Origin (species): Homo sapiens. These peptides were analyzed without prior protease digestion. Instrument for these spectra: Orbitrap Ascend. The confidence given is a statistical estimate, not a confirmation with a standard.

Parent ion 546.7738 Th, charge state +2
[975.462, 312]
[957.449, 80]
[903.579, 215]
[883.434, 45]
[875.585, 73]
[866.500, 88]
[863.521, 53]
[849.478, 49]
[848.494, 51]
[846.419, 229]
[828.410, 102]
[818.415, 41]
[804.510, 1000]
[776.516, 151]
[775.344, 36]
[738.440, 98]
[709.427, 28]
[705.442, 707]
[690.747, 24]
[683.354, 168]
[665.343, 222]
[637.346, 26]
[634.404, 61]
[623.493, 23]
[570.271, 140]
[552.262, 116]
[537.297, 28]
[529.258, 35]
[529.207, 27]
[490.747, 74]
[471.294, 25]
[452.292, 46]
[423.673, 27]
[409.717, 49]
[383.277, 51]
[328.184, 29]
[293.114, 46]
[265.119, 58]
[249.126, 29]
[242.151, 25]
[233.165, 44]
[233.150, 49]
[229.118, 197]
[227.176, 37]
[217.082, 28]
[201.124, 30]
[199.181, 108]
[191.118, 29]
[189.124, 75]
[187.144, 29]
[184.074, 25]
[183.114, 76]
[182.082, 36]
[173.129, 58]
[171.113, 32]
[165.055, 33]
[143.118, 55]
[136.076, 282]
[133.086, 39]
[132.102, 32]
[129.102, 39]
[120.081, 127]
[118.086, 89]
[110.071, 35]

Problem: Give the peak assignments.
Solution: y(1) +V (118.086), b(2) +SL (201.124), b(5) +MHT (570.271), b(6) +I (683.354), b(7) +Y (846.419), b(8) +E (975.462), y(2)-H2O (229.118), b(2)-H2O (183.114), b(5)-H2O (552.262), b(6)-H2O (665.343), b(7)-H2O (828.410), b(8)-H2O (957.449), a(2) (173.129), immonium H (110.071), immonium Y (136.076)

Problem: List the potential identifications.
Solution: SLMHTIYEV (99%)
Probably co-isolated: RLLPPGAVVAV (2+), giving y(2) (189.124), b(3) (383.277), b(6) (634.404), b(7) (705.442), y(8) (709.427), b(8) (804.510), b(9) (903.579)